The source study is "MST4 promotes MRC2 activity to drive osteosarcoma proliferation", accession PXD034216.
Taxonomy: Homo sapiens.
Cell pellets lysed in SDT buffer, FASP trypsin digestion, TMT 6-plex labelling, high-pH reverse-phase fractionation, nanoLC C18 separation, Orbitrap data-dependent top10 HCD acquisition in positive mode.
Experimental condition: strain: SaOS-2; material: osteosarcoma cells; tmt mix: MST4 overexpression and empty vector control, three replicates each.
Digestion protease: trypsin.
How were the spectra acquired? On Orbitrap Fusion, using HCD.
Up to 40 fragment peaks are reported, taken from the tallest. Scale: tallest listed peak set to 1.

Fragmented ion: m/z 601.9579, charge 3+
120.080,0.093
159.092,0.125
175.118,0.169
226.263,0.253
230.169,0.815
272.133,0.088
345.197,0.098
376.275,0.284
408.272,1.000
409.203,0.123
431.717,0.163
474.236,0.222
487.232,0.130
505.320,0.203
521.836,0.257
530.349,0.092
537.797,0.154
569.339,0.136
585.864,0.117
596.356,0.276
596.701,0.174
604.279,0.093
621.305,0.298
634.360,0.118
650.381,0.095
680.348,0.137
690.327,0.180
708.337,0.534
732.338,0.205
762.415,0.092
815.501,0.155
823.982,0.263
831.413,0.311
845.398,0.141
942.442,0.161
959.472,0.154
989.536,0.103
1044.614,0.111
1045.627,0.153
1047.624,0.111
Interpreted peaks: 175.118 y1 +R | 604.279 y4 +EWN | 732.338 y5 +Q | 831.413 y6 +V | 959.472 y7 +Q | 345.197 b1 +[TMT6plex]-D | 474.236 b2 +E | 621.305 b3 +F | 708.337 b4 +S | 845.398 b5 +H | 487.232 b6(2+) +Q | 272.133 y2-NH3 | 942.442 y7-NH3 | 690.327 b4-H2O | 120.080 F immonium | 159.092 W immonium | 230.169 whole tag
Peptide candidates: {"[TMT6plex]-DEFSHQVQEWNR": "near certain, 99%"}
PTMs: a TMT 6/10/11-plex tag on the N-terminus
Elemental formula: C76[13C]4H115N22[15N]O25
Theoretical neutral mass: 1802.8539 Da
Intensity explained: 46%
Bond coverage: 9 of 11
Protein match: Transcription elongation factor SPT6 (SUPT6H, Q7KZ85)
Position in protein: 696-707
Protein's organism: Homo sapiens
Residues whose order the peaks leave open: E9-N11